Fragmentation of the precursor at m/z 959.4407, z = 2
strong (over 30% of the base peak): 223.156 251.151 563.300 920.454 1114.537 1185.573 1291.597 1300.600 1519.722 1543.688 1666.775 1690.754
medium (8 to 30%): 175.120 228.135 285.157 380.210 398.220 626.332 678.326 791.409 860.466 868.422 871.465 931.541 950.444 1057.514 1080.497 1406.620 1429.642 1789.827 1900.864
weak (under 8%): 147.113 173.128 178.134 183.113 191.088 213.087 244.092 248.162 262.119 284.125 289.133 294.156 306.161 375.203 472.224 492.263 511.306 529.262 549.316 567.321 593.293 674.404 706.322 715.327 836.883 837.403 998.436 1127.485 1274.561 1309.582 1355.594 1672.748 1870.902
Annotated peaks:
y15 1690.754
y14 1543.688
y10 1114.537
y12 1300.600
y5 563.300
y11 1185.573
y8 920.454
b3 228.135
y9 1057.514
y13 1429.642
y7 791.409
y1 175.120
y6 678.326
y16 1789.827
precursor-H2O++ 950.444
b10 998.436
b11 1127.485
b13 1355.594
internal FN 262.119
internal NE 244.092
y13-H2O++ 706.322
y4 492.263
y2 306.161
y9++ 529.262
b5-NH3 472.224
y13++ 715.327
y15-H2O 1672.748
b4 375.203
y11++ 593.293
y2-NH3 289.133
y15-H2O++ 836.883
Leading candidate: GAVFNEDAGHELDASVMR (99%)
PTMs: none
Elemental formula: C80H124N24O29S
Calculated mass: 1916.8687 Da
Precursor error: -1.0 ppm
Intensity explained: 51%
Cleavages seen: 15 of 17
Source protein: Isoaspartyl peptidase (iaaA, A0ABY3YVU0)
Observed mass: 1916.867 Da

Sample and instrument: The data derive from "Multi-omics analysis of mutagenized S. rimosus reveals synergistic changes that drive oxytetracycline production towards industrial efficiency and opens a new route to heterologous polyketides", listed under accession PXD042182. The biological material was derived from Streptomyces rimosus subsp. rimosus. Experimental condition: material: cells. The proteins were cleaved with trypsin. Acquisition instrument: Q Exactive HF. Note that fragments of known charge are reported as if singly charged.